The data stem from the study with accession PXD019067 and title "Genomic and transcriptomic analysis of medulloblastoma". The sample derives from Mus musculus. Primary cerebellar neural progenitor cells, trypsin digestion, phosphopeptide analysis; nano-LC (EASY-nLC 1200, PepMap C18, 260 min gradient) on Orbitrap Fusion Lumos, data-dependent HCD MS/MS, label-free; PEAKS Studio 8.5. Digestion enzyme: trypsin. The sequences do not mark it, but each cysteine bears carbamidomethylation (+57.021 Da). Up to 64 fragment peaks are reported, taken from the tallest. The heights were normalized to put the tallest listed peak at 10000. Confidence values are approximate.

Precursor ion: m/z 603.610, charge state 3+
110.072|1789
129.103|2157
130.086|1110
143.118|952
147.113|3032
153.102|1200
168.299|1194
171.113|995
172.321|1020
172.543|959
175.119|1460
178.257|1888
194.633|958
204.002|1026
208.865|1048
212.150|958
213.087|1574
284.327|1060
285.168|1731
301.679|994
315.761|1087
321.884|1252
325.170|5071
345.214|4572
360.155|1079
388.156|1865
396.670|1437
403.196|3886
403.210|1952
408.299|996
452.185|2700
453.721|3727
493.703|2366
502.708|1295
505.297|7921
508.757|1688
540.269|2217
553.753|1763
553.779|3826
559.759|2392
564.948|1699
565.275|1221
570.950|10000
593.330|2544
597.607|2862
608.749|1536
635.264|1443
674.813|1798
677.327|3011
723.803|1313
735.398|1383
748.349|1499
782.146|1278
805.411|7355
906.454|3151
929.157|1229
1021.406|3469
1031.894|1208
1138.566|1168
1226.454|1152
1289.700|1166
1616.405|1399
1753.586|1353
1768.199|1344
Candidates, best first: {"RQS[Phospho]WHQTPDFTPTK": 0.99}
Chemical formula: C77H114N23O26P
Explained intensity: 54%
Backbone bonds with an ion: 7 of 13
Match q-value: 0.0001
Protein match: Zinc fingers and homeoboxes protein 3 (Zhx3, Q8C0Q2)
Species: Mus musculus
Neutral mass: 1807.808 Da
Order not shown by the fragments: R1-Q2, S3-H5, P8-D9, F10-T11, P12-T13
Annotated peaks: [(147.113, "y1"), (345.214, "y3"), (593.330, "y5"), (805.411, "y7"), (403.210, "y7 2+"), (906.454, "y8"), (285.168, "b2"), (388.156, "b5 2+"), (452.185, "b6 2+"), (502.708, "b7 2+"), (608.749, "b9 2+"), (129.103, "y1-H2O"), (130.086, "y1-NH3"), (508.757, "y9-H2O 2+"), (540.269, "b4-H3PO4"), (677.327, "b5-H3PO4"), (403.196, "b6-H3PO4 2+"), (453.721, "b7-H3PO4 2+"), (493.703, "b7-H2O 2+"), (559.759, "b9-H3PO4 2+"), (723.803, "b11-H2O 2+"), (570.950, "precursor-H3PO4 3+"), (597.607, "precursor-H2O 3+"), (213.087, "int(PD)"), (360.155, "int(PDF)"), (110.072, "immonium H")]